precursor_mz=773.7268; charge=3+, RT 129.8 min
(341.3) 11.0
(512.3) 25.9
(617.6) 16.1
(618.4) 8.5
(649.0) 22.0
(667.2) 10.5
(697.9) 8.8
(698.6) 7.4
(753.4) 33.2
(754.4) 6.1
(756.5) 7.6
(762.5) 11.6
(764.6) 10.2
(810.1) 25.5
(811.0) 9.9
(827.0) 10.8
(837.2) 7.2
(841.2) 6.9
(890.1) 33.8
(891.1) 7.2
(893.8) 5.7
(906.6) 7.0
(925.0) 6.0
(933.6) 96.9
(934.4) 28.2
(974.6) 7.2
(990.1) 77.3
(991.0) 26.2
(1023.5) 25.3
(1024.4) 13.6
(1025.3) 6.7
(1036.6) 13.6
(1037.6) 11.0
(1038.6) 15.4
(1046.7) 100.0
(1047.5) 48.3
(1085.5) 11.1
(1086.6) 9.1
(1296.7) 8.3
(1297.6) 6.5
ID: (+57.02)-GLLLSC(+57.02)IRDPNPC(+57.02)VFFEPK (confidence 65%)
Ions assigned:
341.3 b3
512.3 y8 2+
617.6 y10 2+
649.0 b11 2+
667.2 y5
697.9 b12 2+
753.4 y12 2+
810.1 y13 2+
827.0 b14 2+
890.1 y14 2+
933.6 y15 2+
990.1 y16 2+
1023.5 y8
1024.4 y8 isotope
1038.6 b17 2+
1046.7 y17 2+
1085.5 b9
1086.6 b9 isotope
1296.7 b11
1297.6 b11 isotope

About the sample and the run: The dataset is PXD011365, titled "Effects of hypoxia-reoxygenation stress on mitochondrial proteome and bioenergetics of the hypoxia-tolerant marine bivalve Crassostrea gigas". Sample: Magallana gigas. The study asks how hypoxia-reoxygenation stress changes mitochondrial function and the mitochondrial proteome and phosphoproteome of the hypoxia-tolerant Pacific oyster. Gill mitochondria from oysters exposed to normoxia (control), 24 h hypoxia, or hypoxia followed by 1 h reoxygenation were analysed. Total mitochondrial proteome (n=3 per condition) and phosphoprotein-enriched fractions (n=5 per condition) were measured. The proteins were cleaved with trypsin. MS/MS fragmentation: CID. Low-resolution MS/MS; allow 0.5 m/z on fragment masses.